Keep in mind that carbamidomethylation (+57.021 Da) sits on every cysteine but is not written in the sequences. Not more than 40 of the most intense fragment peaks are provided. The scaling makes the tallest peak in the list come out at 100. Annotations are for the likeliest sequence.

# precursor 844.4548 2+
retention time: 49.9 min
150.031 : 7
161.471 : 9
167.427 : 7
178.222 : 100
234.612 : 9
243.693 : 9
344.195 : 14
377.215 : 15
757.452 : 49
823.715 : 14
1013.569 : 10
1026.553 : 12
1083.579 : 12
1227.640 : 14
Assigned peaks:
m/z 344.20: b3-H2O
m/z 377.22: y3
m/z 757.45: y7
m/z 1026.55: y10
m/z 1083.58: y11
m/z 1227.64: y13
Leading candidate: ITFVGSGPGDPGLLTTR
Probability correct: 90%
Modified residues: none
Elemental formula: C75H122N20O24
Monoisotopic mass: 1686.8941 Da
Precursor error: +0.6 ppm
Matched intensity: 41%
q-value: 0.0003

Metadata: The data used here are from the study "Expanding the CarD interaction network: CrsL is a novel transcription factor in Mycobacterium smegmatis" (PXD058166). Material from Mycolicibacterium smegmatis was analysed. FLAG pull-downs were used to find interaction partners of the essential transcription factor CarD and of ApeB in Mycobacterium smegmatis. Eluates from CarD-FLAG, ApeB-FLAG and untagged wild-type strains were analysed at exponential and stationary growth phase, one run each. Sample conditions: material: cells; genotype: ApeB-FLAG; treatment: anhydrotetracycline induction; dose: 10 ng/mL anhydrotetracycline; time: exponential phase (6 h); medium: Middlebrook 7H9 with 0.2% glycerol and 0.05% Tween 80; extract: anti-FLAG immunoprecipitation eluate. Enzyme: trypsin. Precursors were fragmented using HCD; instrument: Orbitrap Fusion Lumos.